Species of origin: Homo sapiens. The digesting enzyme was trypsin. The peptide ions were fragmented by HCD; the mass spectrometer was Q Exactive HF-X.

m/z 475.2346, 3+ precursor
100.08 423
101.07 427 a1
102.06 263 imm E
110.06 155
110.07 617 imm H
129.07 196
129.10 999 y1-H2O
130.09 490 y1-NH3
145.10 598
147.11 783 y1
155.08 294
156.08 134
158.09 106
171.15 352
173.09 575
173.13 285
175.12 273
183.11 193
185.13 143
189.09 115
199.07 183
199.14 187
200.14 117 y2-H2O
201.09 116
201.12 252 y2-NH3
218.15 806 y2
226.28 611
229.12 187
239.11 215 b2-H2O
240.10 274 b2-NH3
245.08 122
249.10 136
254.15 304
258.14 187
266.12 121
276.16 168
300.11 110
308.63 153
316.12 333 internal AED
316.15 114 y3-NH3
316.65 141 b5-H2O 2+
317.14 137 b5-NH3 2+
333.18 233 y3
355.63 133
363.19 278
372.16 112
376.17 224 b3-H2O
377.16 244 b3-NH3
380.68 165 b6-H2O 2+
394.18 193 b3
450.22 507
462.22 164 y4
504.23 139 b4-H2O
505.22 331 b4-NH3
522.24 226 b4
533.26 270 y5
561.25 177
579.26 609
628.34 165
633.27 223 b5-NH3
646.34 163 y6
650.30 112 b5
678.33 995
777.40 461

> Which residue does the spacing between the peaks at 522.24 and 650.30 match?
The spacing comes out at 128.06. That corresponds to glutamine (Q), residue mass 128.06.

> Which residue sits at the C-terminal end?
Lysine, written K.

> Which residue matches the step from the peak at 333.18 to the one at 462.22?
Gap: 129.04 | Match: glutamate (E) | Residue mass: 129.04

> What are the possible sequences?
QQHQQQLAEDAK
Confidence: 99%

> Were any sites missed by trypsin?
No missed sites.

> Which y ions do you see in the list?
y1, y2, y3, y4, y5 and y6.

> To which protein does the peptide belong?
MICAL-like protein 1 (MICALL1, Q8N3F8), residues 239 to 250.